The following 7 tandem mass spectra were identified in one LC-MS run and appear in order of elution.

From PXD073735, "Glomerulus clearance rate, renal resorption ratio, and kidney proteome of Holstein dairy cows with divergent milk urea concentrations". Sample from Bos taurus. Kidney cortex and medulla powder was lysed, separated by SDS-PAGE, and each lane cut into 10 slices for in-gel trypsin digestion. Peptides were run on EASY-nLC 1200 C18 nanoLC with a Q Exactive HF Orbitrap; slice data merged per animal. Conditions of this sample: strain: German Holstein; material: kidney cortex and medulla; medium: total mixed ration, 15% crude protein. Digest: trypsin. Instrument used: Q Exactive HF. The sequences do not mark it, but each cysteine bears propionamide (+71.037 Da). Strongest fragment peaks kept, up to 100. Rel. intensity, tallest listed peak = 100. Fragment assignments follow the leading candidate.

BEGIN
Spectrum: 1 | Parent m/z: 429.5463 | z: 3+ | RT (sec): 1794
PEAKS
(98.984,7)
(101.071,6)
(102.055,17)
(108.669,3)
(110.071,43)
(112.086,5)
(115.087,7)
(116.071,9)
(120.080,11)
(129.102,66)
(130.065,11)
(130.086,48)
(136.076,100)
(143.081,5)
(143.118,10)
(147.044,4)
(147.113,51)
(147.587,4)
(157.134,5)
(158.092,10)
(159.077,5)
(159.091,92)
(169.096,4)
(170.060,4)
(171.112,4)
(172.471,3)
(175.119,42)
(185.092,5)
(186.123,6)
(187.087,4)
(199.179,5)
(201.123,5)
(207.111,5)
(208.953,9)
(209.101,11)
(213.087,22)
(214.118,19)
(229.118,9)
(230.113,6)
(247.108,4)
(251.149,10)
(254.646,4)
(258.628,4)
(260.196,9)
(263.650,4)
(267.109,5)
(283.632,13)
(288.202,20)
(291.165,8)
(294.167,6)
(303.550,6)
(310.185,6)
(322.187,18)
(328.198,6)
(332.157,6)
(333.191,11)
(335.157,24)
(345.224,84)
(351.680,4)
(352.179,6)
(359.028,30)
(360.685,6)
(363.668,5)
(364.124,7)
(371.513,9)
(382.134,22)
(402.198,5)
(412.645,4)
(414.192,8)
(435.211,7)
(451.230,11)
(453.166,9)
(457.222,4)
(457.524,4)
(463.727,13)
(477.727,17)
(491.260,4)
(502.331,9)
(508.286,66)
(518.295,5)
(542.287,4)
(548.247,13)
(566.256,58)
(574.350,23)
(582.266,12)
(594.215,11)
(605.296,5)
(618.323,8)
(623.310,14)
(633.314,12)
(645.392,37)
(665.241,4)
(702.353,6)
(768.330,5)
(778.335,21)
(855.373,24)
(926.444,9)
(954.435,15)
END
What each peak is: 175.12 = y1 +R; 288.20 = y2 +L; 345.22 = y3 +G; 508.29 = y4 +Y; 254.65 = y4(2+); 623.31 = y5 +D; 360.69 = y6(2+) +P; 322.19 = b3 +LAH; 451.23 = b4 +E; 566.26 = b5 +D; 283.63 = b5(2+); 332.16 = b6(2+) +P; 778.34 = b7 +D; 158.09 = y1-NH3; 328.20 = y3-NH3; 491.26 = y4-NH3; 702.35 = y6-H2O; 351.68 = y6-H2O(2+); 548.25 = b5-H2O; 157.13 = a2; 364.12 = int(HED-H2O); 382.13 = int(HED); 102.06 = imm E; 110.07 = imm H; 112.09 = imm R-NH3; 136.08 = imm Y; 352.18 = y6-H2O(2+)+i
Top candidate: LAHEDPDYGLR isolated at M+1
ID confidence: 90%
Lower-ranked matches: HRYPDGEVWK [5%]
The evidence is split between these peptides.
Modifications: none
Chemical formula: C56H84N16O19

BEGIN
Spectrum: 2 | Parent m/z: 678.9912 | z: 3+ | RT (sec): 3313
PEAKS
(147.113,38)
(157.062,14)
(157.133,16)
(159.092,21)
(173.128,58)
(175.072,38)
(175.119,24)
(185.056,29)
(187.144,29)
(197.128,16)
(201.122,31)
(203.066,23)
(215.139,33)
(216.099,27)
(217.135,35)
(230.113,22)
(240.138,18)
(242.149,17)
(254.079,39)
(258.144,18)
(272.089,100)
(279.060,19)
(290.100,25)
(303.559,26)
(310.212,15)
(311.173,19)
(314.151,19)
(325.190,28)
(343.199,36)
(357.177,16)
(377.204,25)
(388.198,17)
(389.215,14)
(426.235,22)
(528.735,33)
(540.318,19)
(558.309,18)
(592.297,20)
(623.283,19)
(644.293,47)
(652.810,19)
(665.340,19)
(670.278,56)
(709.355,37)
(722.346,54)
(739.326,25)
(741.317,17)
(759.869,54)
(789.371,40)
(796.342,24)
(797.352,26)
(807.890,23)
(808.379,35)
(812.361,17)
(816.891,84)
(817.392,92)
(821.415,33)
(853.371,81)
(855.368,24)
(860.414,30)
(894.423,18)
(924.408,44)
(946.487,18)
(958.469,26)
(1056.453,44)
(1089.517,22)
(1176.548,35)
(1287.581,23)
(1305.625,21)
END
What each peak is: 147.11 = y1 +K; 389.22 = y3 +NQ; 722.35 = y6 +GEF; 821.42 = y7 +V; 958.47 = y8 +H; 1089.52 = y9 +M; 1176.55 = y10 +S; 652.81 = y11(2+) +Q; 709.36 = y12(2+) +I; 759.87 = y13(2+) +T; 816.89 = y14(2+) +N; 203.07 = b2 +DS; 290.10 = b3 +S; 258.14 = y2-NH3; 1287.58 = y11-NH3; 644.29 = y11-NH3(2+); 807.89 = y14-H2O(2+); 808.38 = y14-NH3(2+); 185.06 = b2-H2O; 272.09 = b3-H2O; 175.07 = a2; 325.19 = int(TIQ-H2O); 343.20 = int(TIQ); 817.39 = y14(2+)+i
Top candidate: DSSINTIQSMHVGEFNQK
ID confidence: 99%
Modifications: none
Chemical formula: C85H135N25O31S
Error: +2.0 ppm
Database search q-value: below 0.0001
Source protein: Solute carrier family 12 member 1 (SLC12A1, A0AAA9RWL3)
Location: 877-894
Organism: Bos taurus

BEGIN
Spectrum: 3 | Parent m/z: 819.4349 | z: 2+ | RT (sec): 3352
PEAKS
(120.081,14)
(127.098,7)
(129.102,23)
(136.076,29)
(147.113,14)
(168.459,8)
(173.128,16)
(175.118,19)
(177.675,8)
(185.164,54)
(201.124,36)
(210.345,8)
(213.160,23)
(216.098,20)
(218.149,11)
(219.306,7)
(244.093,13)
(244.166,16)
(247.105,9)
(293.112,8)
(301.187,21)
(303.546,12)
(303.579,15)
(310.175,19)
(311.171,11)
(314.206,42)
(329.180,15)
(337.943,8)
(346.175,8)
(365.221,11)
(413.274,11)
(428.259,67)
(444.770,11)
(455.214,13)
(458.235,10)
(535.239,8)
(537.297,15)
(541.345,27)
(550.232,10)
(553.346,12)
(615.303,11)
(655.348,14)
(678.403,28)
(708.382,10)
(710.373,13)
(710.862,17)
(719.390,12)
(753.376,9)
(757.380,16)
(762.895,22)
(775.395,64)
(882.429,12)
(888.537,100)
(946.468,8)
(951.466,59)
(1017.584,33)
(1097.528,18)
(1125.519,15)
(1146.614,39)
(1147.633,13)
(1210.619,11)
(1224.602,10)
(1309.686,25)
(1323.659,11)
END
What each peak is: 175.12 = y1 +R; 428.26 = y4 +PGV; 541.35 = y5 +L; 678.40 = y6 +H; 888.54 = y8 +PI; 444.77 = y8(2+); 1017.58 = y9 +E; 1146.61 = y10 +E; 1309.69 = y11 +Y; 655.35 = y11(2+); 719.39 = y12(2+) +Q; 762.90 = y13(2+) +S; 201.12 = b2 +LS; 329.18 = b3 +Q; 1097.53 = b9; 1210.62 = b10 +L; 710.37 = y12-H2O(2+); 710.86 = y12-NH3(2+); 311.17 = b3-H2O; 173.13 = a2; 301.19 = a3; 216.10 = int(SQ); 293.11 = int(YE); 136.08 = imm Y
Top candidate: LSQYEEPIHLPGVR
ID confidence: 99%
Modifications: none
Chemical formula: C74H116N20O22
Error: -1.3 ppm
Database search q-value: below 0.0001
Source protein: Propionyl-CoA carboxylase alpha chain, mitochondrial (PCCA, A0A3Q1LYL5)
Location: 417-430
Organism: Bos taurus

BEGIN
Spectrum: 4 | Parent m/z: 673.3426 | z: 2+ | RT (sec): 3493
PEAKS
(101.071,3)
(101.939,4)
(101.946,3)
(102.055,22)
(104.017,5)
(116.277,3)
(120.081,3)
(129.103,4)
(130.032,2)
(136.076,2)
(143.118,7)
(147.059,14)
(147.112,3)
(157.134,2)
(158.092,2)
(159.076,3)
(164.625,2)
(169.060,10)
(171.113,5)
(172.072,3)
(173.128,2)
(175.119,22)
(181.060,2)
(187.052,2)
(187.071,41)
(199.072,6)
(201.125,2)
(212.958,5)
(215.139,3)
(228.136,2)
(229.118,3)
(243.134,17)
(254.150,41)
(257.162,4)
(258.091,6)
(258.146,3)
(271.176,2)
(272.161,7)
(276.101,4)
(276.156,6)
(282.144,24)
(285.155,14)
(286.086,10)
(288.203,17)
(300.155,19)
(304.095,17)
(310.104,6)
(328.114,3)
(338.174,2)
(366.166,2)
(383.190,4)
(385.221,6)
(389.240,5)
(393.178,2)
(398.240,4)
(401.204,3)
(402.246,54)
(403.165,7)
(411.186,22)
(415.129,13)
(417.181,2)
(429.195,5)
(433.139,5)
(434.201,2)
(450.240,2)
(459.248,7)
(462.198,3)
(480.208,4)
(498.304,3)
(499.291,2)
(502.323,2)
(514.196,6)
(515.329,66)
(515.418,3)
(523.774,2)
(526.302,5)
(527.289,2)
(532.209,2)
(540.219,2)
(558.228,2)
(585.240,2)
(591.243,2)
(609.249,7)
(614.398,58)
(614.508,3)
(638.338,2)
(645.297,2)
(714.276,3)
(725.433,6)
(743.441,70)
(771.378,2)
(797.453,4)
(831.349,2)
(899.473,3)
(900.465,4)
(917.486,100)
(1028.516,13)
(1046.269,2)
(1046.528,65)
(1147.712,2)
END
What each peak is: 175.12 = y1 +R; 288.20 = y2 +L; 402.25 = y3 +N; 515.33 = y4 +I; 614.40 = y5 +V; 743.44 = y6 +E; 917.49 = y7 +C; 459.25 = y7(2+); 1046.53 = y8 +E; 187.07 = b2 +EG; 300.16 = b3 +I; 429.20 = b4 +E; 831.35 = b7 +CEV; 158.09 = y1-NH3; 271.18 = y2-NH3; 385.22 = y3-NH3; 498.30 = y4-NH3; 725.43 = y6-H2O; 899.47 = y7-H2O; 900.47 = y7-NH3; 450.24 = y7-H2O(2+); 1028.52 = y8-H2O; 169.06 = b2-H2O; 282.14 = b3-H2O; 411.19 = b4-H2O; 714.28 = b6-H2O; 102.06 = a1; 159.08 = a2; 272.16 = a3; 401.20 = a4; 143.12 = int(GI-CO); 171.11 = int(GI); 201.13 = int(EV-CO); 215.14 = int(IE-CO); 228.14 = int(IN); 229.12 = int(EV); 243.13 = int(IE); 276.10 = int(EC-CO); 286.09 = int(EC-H2O); 304.10 = int(EC); 403.17 = int(CEV); 415.13 = int(ECE-H2O); 417.18 = int(IEC); 433.14 = int(ECE); 532.21 = int(ECEV)
Top candidate: EGIECEVINLR
ID confidence: 99%
Modifications: only the fixed ones
Chemical formula: C56H96N16O20S
Error: -0.1 ppm
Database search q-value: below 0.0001
Source protein: Pyruvate dehydrogenase E1 component subunit beta, mitochondrial (PDHB, P11966)
Location: 259-269
Organism: Bos taurus

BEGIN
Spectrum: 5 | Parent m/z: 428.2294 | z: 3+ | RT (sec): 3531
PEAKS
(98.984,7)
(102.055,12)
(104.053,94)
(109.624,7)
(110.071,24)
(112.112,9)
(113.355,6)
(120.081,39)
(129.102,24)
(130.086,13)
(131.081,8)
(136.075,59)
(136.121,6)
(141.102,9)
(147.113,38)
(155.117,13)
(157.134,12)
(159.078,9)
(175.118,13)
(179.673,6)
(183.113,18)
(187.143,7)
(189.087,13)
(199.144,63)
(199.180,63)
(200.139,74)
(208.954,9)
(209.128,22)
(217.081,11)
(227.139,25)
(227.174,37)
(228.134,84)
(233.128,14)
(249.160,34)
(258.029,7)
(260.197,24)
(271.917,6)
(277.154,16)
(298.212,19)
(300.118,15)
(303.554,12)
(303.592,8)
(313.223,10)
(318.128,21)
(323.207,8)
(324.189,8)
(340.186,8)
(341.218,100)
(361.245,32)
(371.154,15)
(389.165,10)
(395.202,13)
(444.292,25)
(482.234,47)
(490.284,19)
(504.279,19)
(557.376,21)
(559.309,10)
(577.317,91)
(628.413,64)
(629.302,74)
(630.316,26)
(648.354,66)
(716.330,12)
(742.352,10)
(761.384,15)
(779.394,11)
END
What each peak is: 147.11 = y1 +K; 260.20 = y2 +I; 361.25 = y3 +T; 490.28 = y4 +E; 577.32 = y5 +S; 648.35 = y6 +A; 779.39 = y7 +M; 228.13 = b2 +NI; 341.22 = b3 +L; 504.28 = b4 +Y; 129.10 = y1-H2O; 130.09 = y1-NH3; 559.31 = y5-H2O; 761.38 = y7-H2O; 323.21 = b3-H2O; 324.19 = b3-NH3; 200.14 = a2; 313.22 = a3; 131.08 = int(AS-CO); 159.08 = int(AS); 189.09 = int(SE-CO); 217.08 = int(SE); 249.16 = int(LY-CO); 277.15 = int(LY); 300.12 = int(SET-H2O); 318.13 = int(SET); 389.17 = int(ASET); 102.06 = imm E; 104.05 = imm M; 136.08 = imm Y
Top candidate: NILYMASETIK
ID confidence: 99%
Modifications: none
Chemical formula: C57H95N13O18S
Error: +1.9 ppm
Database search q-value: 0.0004
Probable co-eluting peptide: LLAIIVGR, charge 2, m/z 427.80; its peaks: 175.12 = y1; 227.17 = b2; 298.21 = b3; 444.29 = y4; 557.38 = y5; 628.41 = y6

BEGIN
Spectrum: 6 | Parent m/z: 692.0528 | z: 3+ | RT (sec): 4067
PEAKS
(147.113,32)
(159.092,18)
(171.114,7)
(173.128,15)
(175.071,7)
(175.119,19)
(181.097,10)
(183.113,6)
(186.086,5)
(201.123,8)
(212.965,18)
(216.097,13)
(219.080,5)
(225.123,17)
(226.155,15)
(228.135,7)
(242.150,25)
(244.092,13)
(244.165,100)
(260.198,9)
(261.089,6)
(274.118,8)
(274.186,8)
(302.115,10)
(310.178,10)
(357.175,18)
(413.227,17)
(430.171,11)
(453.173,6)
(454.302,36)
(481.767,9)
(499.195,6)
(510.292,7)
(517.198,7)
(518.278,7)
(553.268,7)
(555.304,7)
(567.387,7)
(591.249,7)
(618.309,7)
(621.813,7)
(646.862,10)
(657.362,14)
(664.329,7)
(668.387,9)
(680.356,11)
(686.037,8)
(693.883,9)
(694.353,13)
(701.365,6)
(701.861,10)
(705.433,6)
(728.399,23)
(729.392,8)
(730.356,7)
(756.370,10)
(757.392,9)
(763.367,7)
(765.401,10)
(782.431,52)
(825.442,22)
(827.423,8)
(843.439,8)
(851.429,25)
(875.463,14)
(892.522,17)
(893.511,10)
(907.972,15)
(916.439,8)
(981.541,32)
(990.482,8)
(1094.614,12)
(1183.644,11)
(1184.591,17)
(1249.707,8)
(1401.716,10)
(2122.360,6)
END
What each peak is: 147.11 = y1 +K; 260.20 = y2 +L; 825.44 = y7; 413.23 = y7(2+); 981.54 = y9 +GV; 1094.61 = y10 +L; 646.86 = y12(2+) +PT; 555.30 = b5; 668.39 = b6 +L; 782.43 = b7 +N; 1249.71 = b12; 693.88 = b13(2+) +H; 851.43 = b16(2+) +EAD; 907.97 = b17(2+) +L; 765.40 = b7-NH3; 481.77 = b9-H2O(2+); 686.04 = p-H2O(3+); 453.17 = int(HEAD)
Top candidate: VRAPMLNPTLGVHEADLLK
ID confidence: 99%
Modifications: none
Chemical formula: C92H156N26O26S
Error: -1.9 ppm
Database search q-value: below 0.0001
Source protein: NAD(P) transhydrogenase, mitochondrial (NNT, P11024)
Location: 128-146
Organism: Bos taurus
Probable co-eluting peptide: VDGHTLASSNTDFAFSLYK, charge 3, m/z 691.67; its peaks: 510.29 = y4; 657.36 = y5; 694.35 = b7; 728.40 = y6; 875.46 = y7; 990.48 = y8

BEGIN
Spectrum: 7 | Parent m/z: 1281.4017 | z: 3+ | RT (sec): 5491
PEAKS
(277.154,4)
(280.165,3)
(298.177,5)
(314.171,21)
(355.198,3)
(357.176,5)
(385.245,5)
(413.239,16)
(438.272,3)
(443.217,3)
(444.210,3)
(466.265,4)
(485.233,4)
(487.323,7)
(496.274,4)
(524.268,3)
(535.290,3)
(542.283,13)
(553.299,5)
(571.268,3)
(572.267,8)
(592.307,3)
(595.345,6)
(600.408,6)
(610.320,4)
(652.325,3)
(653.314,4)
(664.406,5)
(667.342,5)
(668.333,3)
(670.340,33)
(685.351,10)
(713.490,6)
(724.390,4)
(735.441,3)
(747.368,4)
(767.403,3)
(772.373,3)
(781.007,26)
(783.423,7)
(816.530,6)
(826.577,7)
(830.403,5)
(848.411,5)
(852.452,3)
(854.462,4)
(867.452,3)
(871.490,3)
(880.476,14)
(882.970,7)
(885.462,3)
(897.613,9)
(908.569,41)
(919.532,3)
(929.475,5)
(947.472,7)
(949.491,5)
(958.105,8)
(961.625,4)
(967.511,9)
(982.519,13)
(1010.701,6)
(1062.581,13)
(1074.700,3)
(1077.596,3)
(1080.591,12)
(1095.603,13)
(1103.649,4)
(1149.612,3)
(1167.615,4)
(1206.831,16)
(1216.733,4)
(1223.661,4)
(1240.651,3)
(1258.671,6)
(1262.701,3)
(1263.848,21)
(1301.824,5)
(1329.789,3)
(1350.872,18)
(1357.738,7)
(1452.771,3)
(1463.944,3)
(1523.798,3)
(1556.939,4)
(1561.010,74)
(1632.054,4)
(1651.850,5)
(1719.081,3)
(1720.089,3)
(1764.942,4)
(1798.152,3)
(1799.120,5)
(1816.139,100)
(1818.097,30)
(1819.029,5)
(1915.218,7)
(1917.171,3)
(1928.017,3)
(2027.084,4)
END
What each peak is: 487.32 = y4; 600.41 = y5 +I; 713.49 = y6 +I; 826.58 = y7 +L; 897.61 = y8 +A; 1010.70 = y9 +L; 1206.83 = y11 +PV; 1263.85 = y12 +G; 1350.87 = y13 +S; 1463.94 = y14 +L; 1561.01 = y15 +P; 781.01 = y15(2+); 1632.05 = y16 +A; 816.53 = y16(2+); 1719.08 = y17 +S; 1816.14 = y18 +P; 908.57 = y18(2+); 1915.22 = y19 +V; 958.11 = y19(2+); 314.17 = b3 +AEL; 413.24 = b4 +V; 542.28 = b5 +E; 670.34 = b6 +Q; 767.40 = b7 +P; 880.48 = b8 +L; 967.51 = b9 +S; 1080.59 = b10 +I; 1167.62 = b11 +S; 1452.77 = b14 +LGD; 1523.80 = b15 +A; 1651.85 = b16 +Q; 1764.94 = b17 +L; 1928.02 = b18 +Y; 2027.08 = b19 +V; 1799.12 = y18-NH3; 1329.79 = y26-NH3(2+); 524.27 = b5-H2O; 652.33 = b6-H2O; 653.31 = b6-NH3; 949.49 = b9-H2O; 1062.58 = b10-H2O; 1149.61 = b11-H2O; 1262.70 = b12-H2O; 385.25 = a4; 277.15 = int(LY); 280.17 = int(PLS-H2O); 298.18 = int(PLS); 355.20 = int(VPSA); 357.18 = int(VEQ); 466.27 = int(PSAPL); 553.30 = int(PSAPLS); 1720.09 = y17+i
Top candidate: AELVEQPLSISLGDAQLYVPSAPLSGPVLALIINILK
ID confidence: 99%
Modifications: none
Chemical formula: C178H297N41O52
Error: -0.6 ppm
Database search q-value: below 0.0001
Source protein: Glutathione hydrolase (GGT1, G3N2D8)
Location: 257-293
Organism: Bos taurus